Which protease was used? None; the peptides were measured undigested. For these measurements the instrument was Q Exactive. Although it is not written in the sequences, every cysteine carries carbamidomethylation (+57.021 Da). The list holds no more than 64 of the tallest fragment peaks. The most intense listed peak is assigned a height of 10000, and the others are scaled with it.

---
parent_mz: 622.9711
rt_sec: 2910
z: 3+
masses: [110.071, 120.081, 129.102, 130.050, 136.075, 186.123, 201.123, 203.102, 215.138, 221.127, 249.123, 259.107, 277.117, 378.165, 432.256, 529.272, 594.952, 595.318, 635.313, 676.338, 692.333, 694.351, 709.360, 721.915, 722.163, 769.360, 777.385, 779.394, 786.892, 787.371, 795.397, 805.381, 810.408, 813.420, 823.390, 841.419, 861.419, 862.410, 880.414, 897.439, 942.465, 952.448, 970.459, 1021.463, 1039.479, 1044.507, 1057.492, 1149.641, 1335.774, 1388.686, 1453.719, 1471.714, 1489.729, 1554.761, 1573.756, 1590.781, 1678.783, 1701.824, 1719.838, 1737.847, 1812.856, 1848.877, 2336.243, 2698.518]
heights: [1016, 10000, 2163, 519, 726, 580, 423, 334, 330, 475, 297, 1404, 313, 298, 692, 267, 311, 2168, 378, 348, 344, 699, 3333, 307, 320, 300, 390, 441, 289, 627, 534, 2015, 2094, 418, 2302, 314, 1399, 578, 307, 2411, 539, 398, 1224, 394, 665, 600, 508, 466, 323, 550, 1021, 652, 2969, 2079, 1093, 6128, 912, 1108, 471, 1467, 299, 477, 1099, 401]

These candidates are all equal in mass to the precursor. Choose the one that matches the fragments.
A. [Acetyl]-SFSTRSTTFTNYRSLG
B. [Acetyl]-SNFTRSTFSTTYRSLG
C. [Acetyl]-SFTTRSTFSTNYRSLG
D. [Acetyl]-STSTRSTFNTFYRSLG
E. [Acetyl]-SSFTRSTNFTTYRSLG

Candidate C. Number of matched b and y ions: 10 for A, 5 for B, 18 for C, 5 for D and 5 for E.

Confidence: 99%
Annotation: 120.08 [imm(F)], 130.05 [b1], 136.08 [imm(Y)], 201.12 [internal SL], 203.10 [internal TT], 249.12 [a2], 259.11 [b2-H2O], 277.12 [b2], 378.17 [b3], 432.26 [y4], 595.32 [y5], 635.31 [b5], 692.33 [y6-NH3], 709.36 [y6], 786.89 [y14-H2O^2+], 787.37 [b13-H2O^2+], 795.40 [a7], 805.38 [b7-H2O], 810.41 [y7], 823.39 [b7], 880.41 [y8-NH3], 897.44 [y8], 942.47 [a8], 952.45 [b8-H2O], 970.46 [b8], 1039.48 [b9-H2O], 1044.51 [y9], 1057.49 [b9], 1388.69 [y12], 1471.71 [y13-H2O], 1489.73 [y13], 1590.78 [y14], 1678.78 [b14], 1719.84 [y15-H2O], 1737.85 [y15]